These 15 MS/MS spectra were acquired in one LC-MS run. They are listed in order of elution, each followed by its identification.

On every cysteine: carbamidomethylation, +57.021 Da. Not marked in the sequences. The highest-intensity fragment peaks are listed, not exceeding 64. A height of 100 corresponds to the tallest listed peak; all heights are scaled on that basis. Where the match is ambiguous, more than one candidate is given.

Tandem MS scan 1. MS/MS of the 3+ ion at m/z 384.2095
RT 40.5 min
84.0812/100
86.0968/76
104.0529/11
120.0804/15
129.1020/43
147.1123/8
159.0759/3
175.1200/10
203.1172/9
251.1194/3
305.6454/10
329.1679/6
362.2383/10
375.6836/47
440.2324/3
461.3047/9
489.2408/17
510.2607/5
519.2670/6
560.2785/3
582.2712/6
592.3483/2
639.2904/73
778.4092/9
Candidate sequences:
#1 LGTTGEMVSKK [0.99]
Modifications: none
Monoisotopic mass: 1149.6064 Da
Precursor mass error: +0.3 ppm
Explained intensity: 59%
Bond coverage: 7 of 10
Taxon: Pseudomonas putida
Observed mass: 1149.607 Da
Ions assigned: imm K-17 = 84.0812; imm L/I = 86.0968; y(1)-18 = 129.1020; imm M = 104.0529; y(3) = 362.2383; y(7) = 778.4092; y(4) = 461.3047; y(1) = 147.1123; y(10)^2+ = 519.2670; y(10)-18^2+ = 510.2607; y(8)^2+ = 440.2324; y(5) = 592.3483

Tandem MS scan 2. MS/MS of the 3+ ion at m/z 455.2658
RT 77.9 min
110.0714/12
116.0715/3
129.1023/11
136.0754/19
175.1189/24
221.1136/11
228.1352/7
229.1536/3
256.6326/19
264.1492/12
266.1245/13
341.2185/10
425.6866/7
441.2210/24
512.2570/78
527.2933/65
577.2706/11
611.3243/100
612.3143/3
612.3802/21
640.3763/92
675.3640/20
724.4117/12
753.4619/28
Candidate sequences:
#1 ERLQIIVAHER [0.99]
Modifications: none
Monoisotopic mass: 1362.7732 Da
Precursor mass error: +1.7 ppm
Explained intensity: 82%
Bond coverage: 6 of 10
Taxon: Pseudomonas putida
Observed mass: 1362.776 Da
Ions assigned: y(5) = 611.3243; b(5) = 640.3763; y(4) = 512.2570; b(4) = 527.2933; b(6) = 753.4619; y(3) = 441.2210; y(1) = 175.1189; a(5) = 612.3802; y(4)^2+ = 256.6326; y(6) = 724.4117; b(4)^2+ = 264.1492; imm H = 110.0714; y(3)^2+ = 221.1136

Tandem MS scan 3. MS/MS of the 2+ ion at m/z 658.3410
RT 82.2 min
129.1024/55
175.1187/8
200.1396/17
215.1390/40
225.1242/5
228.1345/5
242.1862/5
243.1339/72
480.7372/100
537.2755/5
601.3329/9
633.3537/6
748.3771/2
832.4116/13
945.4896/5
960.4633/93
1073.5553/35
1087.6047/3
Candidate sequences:
#1 ELIPDDAHLHR [0.99]
Modifications: none
Monoisotopic mass: 1314.6680 Da
Precursor mass error: -0.5 ppm
Explained intensity: 77%
Bond coverage: 5 of 10
Taxon: Pseudomonas putida
Observed mass: 1314.667 Da
Ions assigned: y(8)^2+ = 480.7372; y(8) = 960.4633; b(2) = 243.1339; a(2) = 215.1390; y(9) = 1073.5553; y(1) = 175.1187; y(5) = 633.3537; y(9)^2+ = 537.2755; b(2)-18 = 225.1242; y(6) = 748.3771

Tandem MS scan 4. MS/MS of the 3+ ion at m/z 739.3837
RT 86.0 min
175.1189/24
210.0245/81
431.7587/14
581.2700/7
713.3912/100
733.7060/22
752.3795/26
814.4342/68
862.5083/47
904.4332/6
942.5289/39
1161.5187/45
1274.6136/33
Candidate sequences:
#1 GVQRENGYQEIKTPQVVDR [0.90]
Modifications: none
Monoisotopic mass: 2215.1345 Da
Precursor mass error: -2.4 ppm
Explained intensity: 72%
Bond coverage: 6 of 18
Taxon: Pseudomonas putida
Observed mass: 2215.129 Da
Ions assigned: y(6) = 713.3912; y(7) = 814.4342; b(10) = 1161.5187; y(8) = 942.5289; b(11) = 1274.6136; b(13)^2+ = 752.3795; y(1) = 175.1189; p-17^3+ = 733.7060; b(10)^2+ = 581.2700; b(8) = 904.4332

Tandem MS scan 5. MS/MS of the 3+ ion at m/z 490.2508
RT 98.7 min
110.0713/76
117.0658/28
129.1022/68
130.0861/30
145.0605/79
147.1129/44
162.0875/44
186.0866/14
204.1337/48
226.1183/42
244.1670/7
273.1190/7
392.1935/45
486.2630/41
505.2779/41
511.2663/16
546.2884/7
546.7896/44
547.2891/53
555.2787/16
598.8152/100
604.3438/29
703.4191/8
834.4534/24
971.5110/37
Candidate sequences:
#1 SGQPQHMVVLGMGK [0.99]
Modifications: none
Monoisotopic mass: 1467.7326 Da
Precursor mass error: -1.4 ppm
Explained intensity: 80%
Bond coverage: 10 of 13
Taxon: Pseudomonas putida
Observed mass: 1467.731 Da
Ions assigned: y(11)^2+ = 598.8152; b(2) = 145.0605; imm H = 110.0713; y(1)-18 = 129.1022; y(2) = 204.1337; y(4) = 392.1935; y(1) = 147.1129; int(QP) = 226.1183; y(9)^2+ = 486.2630; y(5) = 505.2779; y(9) = 971.5110; y(1)-17 = 130.0861; y(6) = 604.3438; a(2) = 117.0658; y(8) = 834.4534; int(GQ) = 186.0866; y(7) = 703.4191; b(3) = 273.1190

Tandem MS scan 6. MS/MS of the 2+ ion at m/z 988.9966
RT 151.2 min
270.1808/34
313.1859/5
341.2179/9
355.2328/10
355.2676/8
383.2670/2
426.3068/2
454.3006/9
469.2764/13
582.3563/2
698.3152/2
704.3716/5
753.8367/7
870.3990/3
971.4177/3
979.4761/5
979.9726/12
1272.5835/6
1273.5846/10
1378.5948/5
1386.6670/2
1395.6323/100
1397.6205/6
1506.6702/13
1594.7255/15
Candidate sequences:
#1 VGIIAQPNWQSKDDFMK [0.90]
Modifications: none
Monoisotopic mass: 1975.9826 Da
Precursor mass error: -2.0 ppm
Explained intensity: 75%
Bond coverage: 5 of 16
Taxon: Pseudomonas putida
Observed mass: 1975.979 Da
Ions assigned: y(11) = 1395.6323; b(3) = 270.1808; y(13) = 1594.7255; y(12)-17 = 1506.6702; int(GIIA) = 355.2328; b(5) = 454.3006; a(4) = 355.2676; y(12)-17^2+ = 753.8367; int(IAQ) = 313.1859; y(11)-17 = 1378.5948; y(7) = 870.3990; y(11)^2+ = 698.3152; a(5) = 426.3068; b(4) = 383.2670; b(6) = 582.3563

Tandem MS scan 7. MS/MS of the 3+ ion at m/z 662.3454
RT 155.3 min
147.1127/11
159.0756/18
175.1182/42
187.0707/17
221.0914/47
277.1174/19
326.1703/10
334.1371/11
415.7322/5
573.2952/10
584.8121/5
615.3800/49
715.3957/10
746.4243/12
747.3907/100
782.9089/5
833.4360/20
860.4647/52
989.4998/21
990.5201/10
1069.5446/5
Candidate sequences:
#1 YGVTAPIDVHLM(ox)VSPVDR [0.90]
Modifications: oxidation on M12
Monoisotopic mass: 1984.0088 Da
Precursor mass error: +2.8 ppm
Explained intensity: 53%
Bond coverage: 8 of 17
Taxon: Pseudomonas putida
Observed mass: 1984.014 Da
Ions assigned: y(13)^2+ = 747.3907; b(2) = 221.0914; y(1) = 175.1182; y(15)^2+ = 833.4360; y(5) = 573.2952; int(PID) = 326.1703; y(13)-64^2+ = 715.3957; y(14)^2+ = 782.9089; y(10)^2+ = 584.8121; y(9) = 1069.5446

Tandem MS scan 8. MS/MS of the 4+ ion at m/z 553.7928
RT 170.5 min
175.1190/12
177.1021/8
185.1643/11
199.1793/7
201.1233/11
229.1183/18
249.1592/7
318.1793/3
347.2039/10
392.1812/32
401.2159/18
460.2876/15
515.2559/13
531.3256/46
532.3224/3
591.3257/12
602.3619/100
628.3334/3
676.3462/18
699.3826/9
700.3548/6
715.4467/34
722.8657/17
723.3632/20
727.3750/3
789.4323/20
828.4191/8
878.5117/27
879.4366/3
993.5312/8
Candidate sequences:
#1 VIRNDEMTIAQIEALNPER [0.90]
Modifications: none
Monoisotopic mass: 2211.1318 Da
Precursor mass error: +4.7 ppm
Explained intensity: 15%
Bond coverage: 7 of 18
Observed mass: 2211.142 Da
Ions assigned: y(3) = 401.2159; y(4) = 515.2559; y(1) = 175.1190; a(2) = 185.1643; y(6) = 699.3826; y(7) = 828.4191; b(6) = 727.3750; y(5) = 628.3334
Another precursor seems to contribute: LDYLAALATR, charge 2, m/z 553.82; its peaks: b(2) = 229.1183; y(3) = 347.2039; b(3) = 392.1812; y(4) = 460.2876; y(5) = 531.3256; y(6) = 602.3619; y(7) = 715.4467; y(8) = 878.5117; y(9) = 993.5312

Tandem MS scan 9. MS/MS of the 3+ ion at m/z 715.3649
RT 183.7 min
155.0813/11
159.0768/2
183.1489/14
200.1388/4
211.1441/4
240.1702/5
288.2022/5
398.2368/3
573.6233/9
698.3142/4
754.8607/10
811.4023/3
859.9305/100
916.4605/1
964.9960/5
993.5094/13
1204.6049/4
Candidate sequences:
#1 SAGPIPLLMVECSSEREIR [0.90]
Modifications: only the fixed ones
Monoisotopic mass: 2143.0766 Da
Precursor mass error: -1.7 ppm
Explained intensity: 88%
Bond coverage: 8 of 18
Taxon: Pseudomonas putida
Observed mass: 2143.073 Da
Ions assigned: y(14)^2+ = 859.9305; int(PI-28) = 183.1489; y(17)^2+ = 993.5094; int(GP) = 155.0813; y(12)^2+ = 754.8607; y(2) = 288.2022; y(16)^2+ = 964.9960; int(PI) = 211.1441; y(11)^2+ = 698.3142; y(13)^2+ = 811.4023; b(2) = 159.0768; y(15)^2+ = 916.4605

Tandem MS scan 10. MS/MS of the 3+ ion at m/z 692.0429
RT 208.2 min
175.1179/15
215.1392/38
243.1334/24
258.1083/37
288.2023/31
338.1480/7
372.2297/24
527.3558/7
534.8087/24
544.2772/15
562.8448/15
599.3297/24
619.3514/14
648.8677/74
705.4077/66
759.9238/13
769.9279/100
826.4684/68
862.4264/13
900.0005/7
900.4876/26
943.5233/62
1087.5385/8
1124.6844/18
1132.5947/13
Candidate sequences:
#1 STSFLEIVELPDGRIELR [0.99]
Modifications: none
Monoisotopic mass: 2073.1106 Da
Precursor mass error: -1.8 ppm
Explained intensity: 80%
Bond coverage: 11 of 17
Taxon: Pseudomonas putida
Observed mass: 2073.107 Da
Ions assigned: y(13)^2+ = 769.9279; y(11)^2+ = 648.8677; y(14)^2+ = 826.4684; y(12)^2+ = 705.4077; y(16)^2+ = 943.5233; int(LE-28) = 215.1392; b(3)-18 = 258.1083; y(2) = 288.2023; y(6)^2+ = 372.2297; y(9)^2+ = 534.8087; int(LE) = 243.1334; y(10)^2+ = 599.3297; y(1) = 175.1179; y(15)^2+ = 900.0005

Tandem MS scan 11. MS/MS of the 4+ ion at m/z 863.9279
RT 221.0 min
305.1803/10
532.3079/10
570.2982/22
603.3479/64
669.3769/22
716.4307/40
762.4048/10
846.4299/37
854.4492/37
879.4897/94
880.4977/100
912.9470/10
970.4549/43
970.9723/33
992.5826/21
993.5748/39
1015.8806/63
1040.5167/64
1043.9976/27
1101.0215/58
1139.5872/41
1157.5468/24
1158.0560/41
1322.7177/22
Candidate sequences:
#1 ARDINVGQGEVINFDVGVTDQIEHGPFPWSR [0.90]
Modifications: none
Monoisotopic mass: 3451.6909 Da
Precursor mass error: -2.4 ppm
Explained intensity: 46%
Bond coverage: 10 of 30
Taxon: Pseudomonas putida
Observed mass: 3451.682 Da
Ions assigned: b(10) = 1040.5167; y(19)^2+ = 1101.0215; y(17)^2+ = 970.4549; y(20)^2+ isotope = 1158.0560; b(11) = 1139.5872; y(7) = 846.4299; b(8) = 854.4492; y(18)^2+ = 1043.9976; y(20)^2+ = 1157.5468; b(5) = 570.2982; b(6) = 669.3769; y(16)^2+ = 912.9470
Another precursor seems to contribute: NKPVAVVGGGNTAVEEALYLANIASK, charge 3, m/z 862.47; its peaks: y(3) = 305.1803; y(5) = 532.3079; y(6) = 603.3479; y(7) = 716.4307; y(8) = 879.4897

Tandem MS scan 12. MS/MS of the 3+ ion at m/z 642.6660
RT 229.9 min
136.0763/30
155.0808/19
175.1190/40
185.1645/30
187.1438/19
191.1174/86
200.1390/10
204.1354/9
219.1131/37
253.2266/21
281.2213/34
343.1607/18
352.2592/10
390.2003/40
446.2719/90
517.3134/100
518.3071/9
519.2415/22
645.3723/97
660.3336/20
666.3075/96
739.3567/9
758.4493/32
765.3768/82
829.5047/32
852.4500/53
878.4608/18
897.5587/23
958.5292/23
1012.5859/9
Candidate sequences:
#1 AFLDNVVTSTLVFEGEGK [0.90]
Modifications: none
Monoisotopic mass: 1924.9782 Da
Precursor mass error: -1.1 ppm
Explained intensity: 38%
Bond coverage: 8 of 17
Taxon: Pseudomonas putida
Observed mass: 1924.976 Da
Ions assigned: y(6) = 666.3075; a(2) = 191.1174; y(7) = 765.3768; y(4) = 390.2003; b(2) = 219.1131; y(5) = 519.2415; b(6) = 660.3336; int(LDN) = 343.1607; y(8) = 878.4608; y(2) = 204.1354

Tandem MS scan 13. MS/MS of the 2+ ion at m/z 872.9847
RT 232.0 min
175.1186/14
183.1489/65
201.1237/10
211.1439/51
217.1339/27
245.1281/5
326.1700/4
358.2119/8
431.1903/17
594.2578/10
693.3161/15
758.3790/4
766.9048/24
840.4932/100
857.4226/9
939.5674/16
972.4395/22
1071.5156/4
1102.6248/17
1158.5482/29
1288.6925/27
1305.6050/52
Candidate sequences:
#1 LVPFGEYVPLQDVLR [0.90]
Modifications: none
Monoisotopic mass: 1743.9560 Da
Precursor mass error: -0.6 ppm
Explained intensity: 42%
Bond coverage: 6 of 14
Taxon: Pseudomonas putida
Observed mass: 1743.955 Da
Ions assigned: y(7) = 840.4932; y(11) = 1288.6925; y(13)^2+ = 766.9048; int(PFGE) = 431.1903; y(9) = 1102.6248; y(8) = 939.5674; y(1) = 175.1186; int(PFGEY) = 594.2578
Another precursor seems to contribute: DIPIFSVDSGLYFDR, charge 2, m/z 872.43; its peaks: b(3) = 326.1700; y(8) = 972.4395; y(9) = 1071.5156; y(10) = 1158.5482; y(11) = 1305.6050

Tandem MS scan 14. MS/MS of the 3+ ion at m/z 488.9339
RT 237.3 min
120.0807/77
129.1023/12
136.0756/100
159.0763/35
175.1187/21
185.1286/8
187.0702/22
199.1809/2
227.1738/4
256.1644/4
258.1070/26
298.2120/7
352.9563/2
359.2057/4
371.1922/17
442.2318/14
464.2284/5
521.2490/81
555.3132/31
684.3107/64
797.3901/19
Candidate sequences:
#1 DAAIIALLYGTGMR [0.95]
Modifications: none
Monoisotopic mass: 1463.7806 Da
Precursor mass error: -0.5 ppm
Explained intensity: 81%
Bond coverage: 9 of 13
Taxon: Pseudomonas putida
Observed mass: 1463.780 Da
Ions assigned: imm Y = 136.0756; y(5) = 521.2490; y(6) = 684.3107; a(2) = 159.0763; b(6) = 555.3132; b(3) = 258.1070; b(2) = 187.0702; y(1) = 175.1187; y(7) = 797.3901; b(4) = 371.1922; int(AI) = 185.1286; int(AII) = 298.2120; y(4) = 464.2284; int(II) = 227.1738; int(AAI) = 256.1644; int(II-28) = 199.1809

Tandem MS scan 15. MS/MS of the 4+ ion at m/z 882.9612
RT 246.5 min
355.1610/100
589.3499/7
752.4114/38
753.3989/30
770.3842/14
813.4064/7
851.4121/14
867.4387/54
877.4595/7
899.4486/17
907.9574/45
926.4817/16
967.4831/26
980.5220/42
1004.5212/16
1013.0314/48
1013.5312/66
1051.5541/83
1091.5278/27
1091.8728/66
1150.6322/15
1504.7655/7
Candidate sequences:
#1 QQHAIEVAPGDGHVVYLPIPEQVALDYGLLMR [0.90]
Modifications: none
Monoisotopic mass: 3527.8235 Da
Precursor mass error: -2.2 ppm
Explained intensity: 77%
Bond coverage: 10 of 31
Taxon: Pseudomonas putida
Observed mass: 3527.816 Da
Ions assigned: int(PEQ) = 355.1610; y(9) = 1051.5541; b(10)-18 = 1013.5312; y(7) = 867.4387; b(19)^2+ = 1013.0314; b(17)^2+ = 907.9574; y(8) = 980.5220; y(6) = 752.4114; b(17)-17^2+ = 899.4486; b(19)-17^2+ = 1004.5212; b(26)^3+ = 926.4817; y(10) = 1150.6322; b(16)^2+ = 851.4121; b(8) = 877.4595; y(5) = 589.3499; y(13) = 1504.7655

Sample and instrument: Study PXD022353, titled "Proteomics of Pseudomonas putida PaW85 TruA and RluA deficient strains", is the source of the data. Species sampled: Pseudomonas putida KT2440. Conditions of this sample: strain: PaW85 (KT2440 isogenic); material: whole cells; genotype: truA deletion; medium: M9 glucose + casamino acids; time: mid-log phase. Protein digestion was performed with trypsin. Instrument = LTQ Orbitrap XL.